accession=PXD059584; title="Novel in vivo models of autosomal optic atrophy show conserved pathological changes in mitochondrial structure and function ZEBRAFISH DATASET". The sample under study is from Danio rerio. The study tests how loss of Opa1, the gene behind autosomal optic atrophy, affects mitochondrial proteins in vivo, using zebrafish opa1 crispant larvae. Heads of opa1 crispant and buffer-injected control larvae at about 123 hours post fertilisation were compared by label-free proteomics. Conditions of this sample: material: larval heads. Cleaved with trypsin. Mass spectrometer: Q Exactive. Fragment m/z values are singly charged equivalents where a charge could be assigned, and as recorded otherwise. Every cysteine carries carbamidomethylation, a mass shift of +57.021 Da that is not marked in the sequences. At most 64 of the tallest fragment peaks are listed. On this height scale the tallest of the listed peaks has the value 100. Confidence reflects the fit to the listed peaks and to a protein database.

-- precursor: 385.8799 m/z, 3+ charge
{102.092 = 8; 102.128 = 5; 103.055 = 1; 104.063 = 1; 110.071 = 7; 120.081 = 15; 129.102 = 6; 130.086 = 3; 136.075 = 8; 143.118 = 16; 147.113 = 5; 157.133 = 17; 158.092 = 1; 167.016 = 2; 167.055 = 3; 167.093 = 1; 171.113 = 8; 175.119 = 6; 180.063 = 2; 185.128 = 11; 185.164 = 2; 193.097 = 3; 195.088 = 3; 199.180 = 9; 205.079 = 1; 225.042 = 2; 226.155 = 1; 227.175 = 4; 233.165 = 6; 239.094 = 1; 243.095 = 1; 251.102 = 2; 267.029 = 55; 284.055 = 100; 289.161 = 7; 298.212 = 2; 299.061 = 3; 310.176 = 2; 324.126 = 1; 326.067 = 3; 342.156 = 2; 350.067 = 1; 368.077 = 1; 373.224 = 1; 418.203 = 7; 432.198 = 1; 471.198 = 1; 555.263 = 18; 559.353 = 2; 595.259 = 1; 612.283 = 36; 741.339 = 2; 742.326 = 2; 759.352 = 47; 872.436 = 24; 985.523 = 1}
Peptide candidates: {"VAILFGHENR": "confident, 99%"}
Modified residues: none
Precursor error: -1.5 ppm
Source protein: Guanine nucleotide-binding protein subunit beta-5b (gnb5b, Q6PBY0)
Residues: 360-369
Neutral mass: 1154.618 Da
Order not shown by the fragments: V1-A2
Peaks accounted for: {"110.071": "imm(H)", "120.081": "imm(F)", "143.118": "a2", "157.133": "int AI-CO", "158.092": "y1-NH3", "167.093": "int GH-CO", "171.113": "b2", "175.119": "y1", "185.128": "int AI", "195.088": "int GH", "199.180": "int IL-CO", "227.175": "int IL", "289.161": "y2", "298.212": "int AIL", "342.156": "int FGH", "418.203": "y3", "471.198": "int FGHE", "555.263": "y4", "595.259": "y5-NH3", "612.283": "y5", "741.339": "y6-H2O", "742.326": "y6-NH3", "759.352": "y6", "872.436": "y7", "985.523": "y8"}